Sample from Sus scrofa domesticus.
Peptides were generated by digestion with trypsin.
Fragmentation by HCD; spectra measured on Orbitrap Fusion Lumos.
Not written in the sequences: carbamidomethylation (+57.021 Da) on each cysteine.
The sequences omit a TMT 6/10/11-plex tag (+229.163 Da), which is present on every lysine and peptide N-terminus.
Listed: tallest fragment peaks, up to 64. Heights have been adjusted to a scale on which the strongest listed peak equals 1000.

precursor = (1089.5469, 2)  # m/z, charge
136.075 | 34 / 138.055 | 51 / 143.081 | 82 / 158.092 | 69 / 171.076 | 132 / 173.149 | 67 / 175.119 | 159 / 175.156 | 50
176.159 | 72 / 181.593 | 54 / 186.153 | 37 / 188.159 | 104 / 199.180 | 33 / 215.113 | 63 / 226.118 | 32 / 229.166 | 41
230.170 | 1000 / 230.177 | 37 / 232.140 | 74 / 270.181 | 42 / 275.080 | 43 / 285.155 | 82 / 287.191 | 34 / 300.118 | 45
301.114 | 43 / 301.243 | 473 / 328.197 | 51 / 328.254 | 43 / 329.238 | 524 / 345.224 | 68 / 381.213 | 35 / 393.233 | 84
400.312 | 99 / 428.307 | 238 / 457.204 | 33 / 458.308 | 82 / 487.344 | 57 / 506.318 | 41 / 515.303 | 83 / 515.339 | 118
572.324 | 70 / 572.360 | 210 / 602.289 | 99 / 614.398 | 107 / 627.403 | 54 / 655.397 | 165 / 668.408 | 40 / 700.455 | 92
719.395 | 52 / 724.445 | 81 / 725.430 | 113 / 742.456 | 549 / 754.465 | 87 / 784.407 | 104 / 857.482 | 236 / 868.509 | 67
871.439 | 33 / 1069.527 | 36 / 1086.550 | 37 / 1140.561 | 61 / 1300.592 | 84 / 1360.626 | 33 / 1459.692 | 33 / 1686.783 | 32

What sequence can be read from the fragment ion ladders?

Precursor m/z = 1089.5469, charge = 2+, neutral mass = 2177.079 Da.

Starting from water plus a proton (19.018), the y series reads from the C-terminus:
y1 175.119: +156.101 = R
y2 232.140: +57.021 = G
y3 345.224: +113.084 = L/I
y4 458.308: +113.084 = L/I
y 614.398: +156.090 = a gap, perhaps R, or G + V
y 742.456: +128.058 = Q
y 857.482: +115.026 = D
y 1086.550: +229.068 = a gap, perhaps D + N
y 1360.626: +274.076 = a gap, perhaps C(+57.02) + N
y 1459.692: +99.066 = V
Beyond the last y ion, up to the whole peptide (MH+): 718.39 = an unread stretch

b ladder, starting at 1.007 for a proton, read from the N-terminus:
b1 329.238: +328.231 = V with the terminal +229.16
b2 428.307: +99.069 = V
b3 515.339: +87.032 = S
b4 572.360: +57.021 = G
b5 719.395: +147.035 = M(+15.99)

The steps fix VVSGM[+15.9949]V(274.076 Da)(229.068 Da)DQ(156.090 Da)LLGR, where a mass stands for residues that they leave open. Mass does not tell L from I, so L stands for either.

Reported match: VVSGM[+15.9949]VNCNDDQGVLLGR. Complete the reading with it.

Gap 274.076 -> NC[+57.0215] (274.074)
Gap 229.068 -> ND (229.070)
Gap 156.090 -> GV (156.090)
Peptide mass: 2177.077 Da (calculated).

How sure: 0.99
Identified fragments:
m/z 175.119: y1
m/z 232.140: y2
m/z 345.224: y3
m/z 458.308: y4
m/z 614.398: y6
m/z 742.456: y7
m/z 857.482: y8
m/z 1086.550: y10
m/z 1360.626: y12
m/z 1459.692: y13
m/z 329.238: b1
m/z 428.307: b2
m/z 515.339: b3
m/z 572.360: b4
m/z 719.395: b5
m/z 158.092: y1-NH3
m/z 215.113: y2-NH3
m/z 328.197: y3-NH3
m/z 725.430: y7-NH3
m/z 1069.527: y10-NH3
m/z 1686.783: y16-CH4SO
m/z 655.397: b5-CH4SO
m/z 754.465: b6-CH4SO
m/z 868.509: b7-CH4SO
m/z 301.243: a1
m/z 400.312: a2
m/z 487.344: a3
m/z 270.181: int GVL
m/z 275.080: int NC
m/z 285.155: int QGV
m/z 301.114: int DQG
m/z 230.170: whole tag